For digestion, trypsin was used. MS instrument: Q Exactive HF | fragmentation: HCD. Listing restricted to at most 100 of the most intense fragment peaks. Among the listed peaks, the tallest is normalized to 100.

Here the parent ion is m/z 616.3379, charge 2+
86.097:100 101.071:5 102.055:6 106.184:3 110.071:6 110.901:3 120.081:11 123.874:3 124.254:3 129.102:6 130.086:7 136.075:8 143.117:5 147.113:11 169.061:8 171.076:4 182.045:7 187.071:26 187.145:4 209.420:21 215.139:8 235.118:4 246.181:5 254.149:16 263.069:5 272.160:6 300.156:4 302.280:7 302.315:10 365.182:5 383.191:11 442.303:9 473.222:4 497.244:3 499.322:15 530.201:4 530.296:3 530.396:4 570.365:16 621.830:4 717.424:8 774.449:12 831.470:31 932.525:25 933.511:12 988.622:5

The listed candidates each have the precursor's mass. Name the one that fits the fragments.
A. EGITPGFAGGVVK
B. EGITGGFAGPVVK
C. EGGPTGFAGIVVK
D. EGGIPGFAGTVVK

EGITGGFAGPVVK, option B.

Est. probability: 0.99
Marked peaks: [(86.10, "immonium L/I"), (831.47, "y9"), (187.07, "b2"), (932.53, "y10"), (254.15, "internal-GPV"), (570.37, "y6"), (499.32, "y5"), (774.45, "y8"), (383.19, "b4-H2O"), (120.08, "immonium F"), (147.11, "y1"), (442.30, "y4"), (717.42, "y7"), (215.14, "internal-IT"), (169.06, "b2-H2O"), (130.09, "y1-NH3"), (272.16, "a3"), (129.10, "y1-H2O"), (102.06, "a1"), (246.18, "y2"), (300.16, "b3"), (187.15, "internal-IT-CO")]